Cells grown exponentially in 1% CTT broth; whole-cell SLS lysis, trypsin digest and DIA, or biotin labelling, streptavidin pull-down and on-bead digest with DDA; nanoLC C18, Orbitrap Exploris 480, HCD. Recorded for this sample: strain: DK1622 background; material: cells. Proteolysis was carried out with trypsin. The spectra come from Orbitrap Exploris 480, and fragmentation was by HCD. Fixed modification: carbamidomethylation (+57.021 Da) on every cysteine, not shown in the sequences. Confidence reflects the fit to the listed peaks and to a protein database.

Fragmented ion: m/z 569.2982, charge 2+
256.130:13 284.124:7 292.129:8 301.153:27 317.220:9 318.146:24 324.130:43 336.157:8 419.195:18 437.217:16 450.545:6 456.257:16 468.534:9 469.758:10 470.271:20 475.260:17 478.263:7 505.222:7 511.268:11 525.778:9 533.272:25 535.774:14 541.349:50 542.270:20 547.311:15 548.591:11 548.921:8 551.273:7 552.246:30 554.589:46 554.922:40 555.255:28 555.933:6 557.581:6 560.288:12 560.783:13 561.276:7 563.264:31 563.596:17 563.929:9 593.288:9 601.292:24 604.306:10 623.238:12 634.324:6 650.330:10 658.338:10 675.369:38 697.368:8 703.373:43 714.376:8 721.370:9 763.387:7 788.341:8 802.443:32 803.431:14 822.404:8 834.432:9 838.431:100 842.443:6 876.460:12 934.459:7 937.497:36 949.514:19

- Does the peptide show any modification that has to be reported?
  None to report.

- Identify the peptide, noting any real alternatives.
  STFVVDREGK
ID confidence: almost certain, 99%
Alternative assignments: none

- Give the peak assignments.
  - 318.146: b3-H2O
- 336.157: b3
- 475.260: y8^2
- 525.778: y9^2
- 560.288: precursor-H2O^2
- 560.783: precursor-NH3^2
- 604.306: y5
- 703.373: y6
- 802.443: y7
- 934.459: b8
- 949.514: y8

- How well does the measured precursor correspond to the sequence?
  Calculated m/z 569.2986 implies an error of -0.7 ppm.